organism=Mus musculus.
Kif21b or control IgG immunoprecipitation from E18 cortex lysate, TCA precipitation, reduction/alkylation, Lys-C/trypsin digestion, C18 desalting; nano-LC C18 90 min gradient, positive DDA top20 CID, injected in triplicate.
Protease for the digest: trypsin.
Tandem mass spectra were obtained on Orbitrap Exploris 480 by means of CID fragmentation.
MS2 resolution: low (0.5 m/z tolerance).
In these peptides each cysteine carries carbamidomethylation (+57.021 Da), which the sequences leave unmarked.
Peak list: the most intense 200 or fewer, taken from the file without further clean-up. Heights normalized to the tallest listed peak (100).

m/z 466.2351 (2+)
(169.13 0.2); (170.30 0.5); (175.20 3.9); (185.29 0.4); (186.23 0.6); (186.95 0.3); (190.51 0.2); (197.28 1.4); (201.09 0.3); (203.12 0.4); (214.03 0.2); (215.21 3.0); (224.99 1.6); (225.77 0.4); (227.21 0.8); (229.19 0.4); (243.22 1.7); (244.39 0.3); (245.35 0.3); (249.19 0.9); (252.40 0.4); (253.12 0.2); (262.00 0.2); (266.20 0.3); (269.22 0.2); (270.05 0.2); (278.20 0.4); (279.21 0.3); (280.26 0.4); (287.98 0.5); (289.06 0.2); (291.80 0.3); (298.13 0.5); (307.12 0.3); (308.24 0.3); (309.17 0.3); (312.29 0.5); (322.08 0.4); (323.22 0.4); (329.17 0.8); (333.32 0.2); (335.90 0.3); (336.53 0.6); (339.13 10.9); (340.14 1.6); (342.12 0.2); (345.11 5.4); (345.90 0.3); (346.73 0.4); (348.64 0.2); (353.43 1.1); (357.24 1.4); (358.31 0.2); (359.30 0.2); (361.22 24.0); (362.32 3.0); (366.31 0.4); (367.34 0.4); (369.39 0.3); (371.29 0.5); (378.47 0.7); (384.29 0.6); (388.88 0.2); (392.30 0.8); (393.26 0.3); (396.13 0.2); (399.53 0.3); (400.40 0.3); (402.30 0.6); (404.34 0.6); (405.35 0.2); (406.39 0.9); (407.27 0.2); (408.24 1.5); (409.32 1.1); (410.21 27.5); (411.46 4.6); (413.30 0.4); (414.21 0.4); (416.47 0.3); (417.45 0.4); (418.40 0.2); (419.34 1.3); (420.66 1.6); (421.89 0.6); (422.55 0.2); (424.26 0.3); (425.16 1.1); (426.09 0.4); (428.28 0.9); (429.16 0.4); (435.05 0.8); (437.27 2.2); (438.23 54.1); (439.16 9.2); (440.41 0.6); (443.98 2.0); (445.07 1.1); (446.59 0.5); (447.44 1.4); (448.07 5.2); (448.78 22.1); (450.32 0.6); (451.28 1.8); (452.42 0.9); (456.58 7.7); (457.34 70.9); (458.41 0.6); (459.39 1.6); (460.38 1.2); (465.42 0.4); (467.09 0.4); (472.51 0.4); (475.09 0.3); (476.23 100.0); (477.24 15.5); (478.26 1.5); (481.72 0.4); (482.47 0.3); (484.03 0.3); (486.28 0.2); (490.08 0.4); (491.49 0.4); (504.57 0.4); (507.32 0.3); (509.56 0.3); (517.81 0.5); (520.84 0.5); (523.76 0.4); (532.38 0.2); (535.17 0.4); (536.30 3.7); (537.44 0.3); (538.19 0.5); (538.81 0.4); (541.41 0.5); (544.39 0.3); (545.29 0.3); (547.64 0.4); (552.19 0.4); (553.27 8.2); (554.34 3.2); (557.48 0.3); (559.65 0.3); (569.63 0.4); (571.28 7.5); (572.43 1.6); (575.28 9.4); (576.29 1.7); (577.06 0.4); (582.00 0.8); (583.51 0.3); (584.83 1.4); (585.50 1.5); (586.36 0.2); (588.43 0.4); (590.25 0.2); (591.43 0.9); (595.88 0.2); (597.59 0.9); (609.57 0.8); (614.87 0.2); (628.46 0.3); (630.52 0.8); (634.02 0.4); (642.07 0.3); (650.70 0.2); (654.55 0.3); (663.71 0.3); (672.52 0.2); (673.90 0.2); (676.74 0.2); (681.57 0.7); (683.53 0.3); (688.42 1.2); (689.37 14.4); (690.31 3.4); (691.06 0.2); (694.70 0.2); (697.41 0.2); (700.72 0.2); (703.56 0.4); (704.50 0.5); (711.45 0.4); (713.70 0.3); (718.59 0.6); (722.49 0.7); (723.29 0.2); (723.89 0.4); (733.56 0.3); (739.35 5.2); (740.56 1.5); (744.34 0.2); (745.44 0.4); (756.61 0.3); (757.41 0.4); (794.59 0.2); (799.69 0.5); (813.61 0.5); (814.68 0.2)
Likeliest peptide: ELNVDWR
Conf.: high, 99%
Mods: none | Elemental formula: C41H62N12O13 | Monoisotopic mass: 930.4559 Da | Explained intensity: 68% | Termini: one end was not made by the enzyme | Stretches of unproven order: E1-L2
Peak assignments:
y1	175.20
y2	361.22
y3	476.23
y4	575.28
y5	689.37
y5²⁺	345.11
b5	571.28
b3-H2O	339.13
b4-H2O	438.23
b5-H2O	553.27
b6-H2O	739.35
a2	215.21
prec-H2O²⁺	457.34
y2 isotope	362.32
b4-H2O isotope	439.16
y3 isotope	477.24
b5 isotope	572.43
y4 isotope	576.29
y5 isotope	690.31